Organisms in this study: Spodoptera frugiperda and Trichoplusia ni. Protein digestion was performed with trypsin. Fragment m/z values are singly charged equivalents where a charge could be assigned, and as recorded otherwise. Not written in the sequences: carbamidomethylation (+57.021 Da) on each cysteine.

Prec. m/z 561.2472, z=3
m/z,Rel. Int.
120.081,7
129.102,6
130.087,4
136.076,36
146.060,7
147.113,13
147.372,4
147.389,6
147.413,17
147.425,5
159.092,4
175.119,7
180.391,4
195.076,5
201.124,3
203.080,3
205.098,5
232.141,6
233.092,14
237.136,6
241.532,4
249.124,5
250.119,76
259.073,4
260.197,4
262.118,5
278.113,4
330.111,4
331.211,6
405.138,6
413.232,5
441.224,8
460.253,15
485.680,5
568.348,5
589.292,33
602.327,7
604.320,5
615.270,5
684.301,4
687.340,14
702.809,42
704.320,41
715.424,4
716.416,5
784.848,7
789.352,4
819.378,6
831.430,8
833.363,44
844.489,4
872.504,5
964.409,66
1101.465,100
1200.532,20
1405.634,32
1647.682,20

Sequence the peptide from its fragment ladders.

Precursor m/z 561.2472 at 3+ works out to 1680.720 Da neutral mass.

Starting from water plus a proton (19.018), the y series reads from the C-terminus:
y1 175.119: +156.101 = R
y2 232.141: +57.022 = G
y3 331.211: +99.070 = V
y4 460.253: +129.042 = E
y5 589.292: +129.039 = E
y6 704.320: +115.028 = tentatively D
y7 833.363: +129.043 = E
y8 964.409: +131.046 = M
y9 1101.465: +137.056 = H
y10 1200.532: +99.067 = V
From the final y ion to the full peptide (MH+): 481.20 = an unresolved gap

Putting the steps together: [gap 481.20]VHME[gap 115.028]EEVGR. This is not a full sequence.

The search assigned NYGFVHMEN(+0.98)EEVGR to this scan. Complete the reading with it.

Gap 481.20 -> NYGF (481.196)
Gap 115.028 -> N(+0.98) (115.027)
Total: 1680.720 Da calculated, 1680.720 Da from the precursor.

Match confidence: 0.99
Fragment ions:
175.119  y1
232.141  y2
331.211  y3
460.253  y4
589.292  y5
704.320  y6
833.363  y7
964.409  y8
1101.465  y9
1200.532  y10
702.809  y12(2+)
278.113  b2
250.119  a2
205.098  int(GF)
237.136  int(VH)
441.224  int(GFVH)
120.081  F immonium
136.076  Y immonium